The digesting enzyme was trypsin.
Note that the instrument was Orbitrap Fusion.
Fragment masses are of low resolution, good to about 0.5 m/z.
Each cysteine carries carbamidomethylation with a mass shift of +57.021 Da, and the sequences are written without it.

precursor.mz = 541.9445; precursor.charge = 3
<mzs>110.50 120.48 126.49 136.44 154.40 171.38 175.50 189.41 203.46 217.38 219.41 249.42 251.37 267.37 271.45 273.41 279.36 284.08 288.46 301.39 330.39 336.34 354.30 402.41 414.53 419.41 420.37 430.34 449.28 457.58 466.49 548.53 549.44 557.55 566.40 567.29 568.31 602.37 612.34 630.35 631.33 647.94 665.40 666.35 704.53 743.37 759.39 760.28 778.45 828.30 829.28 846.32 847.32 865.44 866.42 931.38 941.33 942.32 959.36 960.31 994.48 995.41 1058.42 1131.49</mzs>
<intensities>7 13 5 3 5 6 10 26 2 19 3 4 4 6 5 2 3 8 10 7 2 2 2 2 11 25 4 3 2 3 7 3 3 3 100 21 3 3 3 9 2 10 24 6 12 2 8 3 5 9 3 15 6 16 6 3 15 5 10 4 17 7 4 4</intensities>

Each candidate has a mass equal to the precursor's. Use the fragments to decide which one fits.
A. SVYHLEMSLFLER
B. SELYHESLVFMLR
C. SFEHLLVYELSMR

Choice B (SELYHESLVFMLR). Matches (b and y ions) = 2 for A, 19 for B and 4 for C.

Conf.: almost certain, 99%
Peaks accounted for:
ion	m/z
b2	217.38
y2	288.46
b3	330.39
y3	419.41
y3 M+1	420.37
y4-17	549.44
y4	566.40
y4 M+1	567.29
b5-18	612.34
b5	630.35
b5 M+1	631.33
y10^2	647.94
y5	665.40
y5 M+1	666.35
y11^2	704.53
b6	759.39
b6 M+1	760.28
y6	778.45
b7	846.32
b7 M+1	847.32
y7	865.44
y7 M+1	866.42
b8	959.36
b8 M+1	960.31
y8	994.48
y8 M+1	995.41
b9	1058.42